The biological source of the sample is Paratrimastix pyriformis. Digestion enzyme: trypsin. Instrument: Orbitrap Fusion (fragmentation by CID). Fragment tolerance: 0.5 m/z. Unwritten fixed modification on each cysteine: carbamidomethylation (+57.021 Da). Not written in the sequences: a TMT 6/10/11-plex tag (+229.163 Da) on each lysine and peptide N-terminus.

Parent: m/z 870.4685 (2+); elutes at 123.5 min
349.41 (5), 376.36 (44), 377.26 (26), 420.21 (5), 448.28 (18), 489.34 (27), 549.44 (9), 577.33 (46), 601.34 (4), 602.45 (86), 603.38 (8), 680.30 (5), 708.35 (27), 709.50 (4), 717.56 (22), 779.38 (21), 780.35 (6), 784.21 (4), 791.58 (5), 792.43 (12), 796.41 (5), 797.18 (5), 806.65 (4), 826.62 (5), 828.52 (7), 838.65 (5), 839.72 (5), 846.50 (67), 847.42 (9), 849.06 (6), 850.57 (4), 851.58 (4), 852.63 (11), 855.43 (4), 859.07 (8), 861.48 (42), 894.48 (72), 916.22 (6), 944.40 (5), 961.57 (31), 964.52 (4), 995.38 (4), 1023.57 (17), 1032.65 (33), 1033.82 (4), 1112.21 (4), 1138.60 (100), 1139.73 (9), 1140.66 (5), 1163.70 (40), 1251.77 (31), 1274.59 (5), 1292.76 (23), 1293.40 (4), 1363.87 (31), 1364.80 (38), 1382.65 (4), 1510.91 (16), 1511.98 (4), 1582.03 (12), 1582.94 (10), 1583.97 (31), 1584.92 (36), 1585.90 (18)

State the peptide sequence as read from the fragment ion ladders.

Precursor (2+) at m/z 870.4685: neutral mass 1738.922 Da.

y series, read from the C-terminus, starting from water plus a proton (19.018):
y1 376.36: +357.34 = K(+229.16)
y2 489.34: +112.98 = L/I
y3 602.45: +113.11 = L/I
y4 717.56: +115.11 = D
y5 846.50: +128.94 = E
y6 961.57: +115.07 = D
y7 1032.65: +71.08 = A
y8 1163.70: +131.05 = M
y9 1292.76: +129.06 = E
y10 1363.87: +71.11 = A
Subtracting the last y ion from MH+: 376.06 = F with the terminal +229.16

From the N-terminus, the b series, with one proton (1.007) as its origin:
b1 377.26: +376.25 = F with the terminal +229.16
b2 448.28: +71.02 = A
b3 577.33: +129.05 = E
b4 708.35: +131.02 = M
b5 779.38: +71.03 = A
b6 894.48: +115.10 = D
b7 1023.57: +129.09 = E
b8 1138.60: +115.03 = D
b9 1251.77: +113.17 = L/I
b10 1364.80: +113.03 = L/I
Taking water and the last b ion from MH+ leaves 357.12 = K(+229.16)

The peptide comes out as FAEMADEDLLK, calculated mass 1738.922 Da. Caveat: nothing in these steps tells L from I.

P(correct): 0.99
Assigned peaks: 1138.60 b8, 602.45 y3, 894.48 b6, 846.50 y5, 577.33 b3, 376.36 y1, 861.48 prec-H2O(2+), 1163.70 y8, 1364.80 b10, 1032.65 y7, 1363.87 y10, 961.57 y6, 1251.77 b9, 708.35 b4, 489.34 y2, 377.26 b1, 1292.76 y9, 717.56 y4, 779.38 b5, 448.28 b2, 1023.57 b7, 1139.73 b8 13C, 847.42 y5 13C, 549.44 a3, 603.38 y3 13C, 828.52 y5-H2O, 780.35 b5 13C, 349.41 a1, 420.21 a2, 1033.82 y7 13C, 709.50 b4 13C